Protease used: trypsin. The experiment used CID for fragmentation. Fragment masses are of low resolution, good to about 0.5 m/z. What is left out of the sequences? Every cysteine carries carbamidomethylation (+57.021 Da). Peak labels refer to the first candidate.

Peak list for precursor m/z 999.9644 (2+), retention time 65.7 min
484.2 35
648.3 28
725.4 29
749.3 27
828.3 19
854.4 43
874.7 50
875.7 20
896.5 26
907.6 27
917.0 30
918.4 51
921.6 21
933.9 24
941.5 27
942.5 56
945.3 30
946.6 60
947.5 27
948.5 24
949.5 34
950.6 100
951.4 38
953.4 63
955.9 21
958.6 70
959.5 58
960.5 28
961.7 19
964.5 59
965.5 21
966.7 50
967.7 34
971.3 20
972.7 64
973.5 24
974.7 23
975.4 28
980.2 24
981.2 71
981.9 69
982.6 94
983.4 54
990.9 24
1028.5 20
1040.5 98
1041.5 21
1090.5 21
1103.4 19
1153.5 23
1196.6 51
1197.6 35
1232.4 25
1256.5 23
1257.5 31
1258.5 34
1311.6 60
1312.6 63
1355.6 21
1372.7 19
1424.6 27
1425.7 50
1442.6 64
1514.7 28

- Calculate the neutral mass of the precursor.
  The m/z less the proton mass (1.00728), all multiplied by 2, is 1997.914 Da.

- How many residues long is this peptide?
  19 residues long.

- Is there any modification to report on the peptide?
  No, there is none to report.

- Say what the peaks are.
  648.3 (y6+), 749.3 (y7+ +T), 896.5 (y8+ +F), 953.4 (y9+ +G), 1040.5 (y10+ +S), 1153.5 (y11+ +I), 1355.6 (y13+ +SD), 1442.6 (y14+ +S), 1103.4 (b11+), 1424.6 (y14-H2O+), 828.3 (b8-H2O+), 941.5 (b9-H2O+), 1028.5 (b10-H2O+), 990.9 (prec-H2O++), 1041.5 (y10+ isotope)

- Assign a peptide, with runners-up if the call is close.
  NIESISSDISGFTGDEATR [high]

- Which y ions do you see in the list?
  y6, y7, y8, y9, y10, y11, y13 and y14.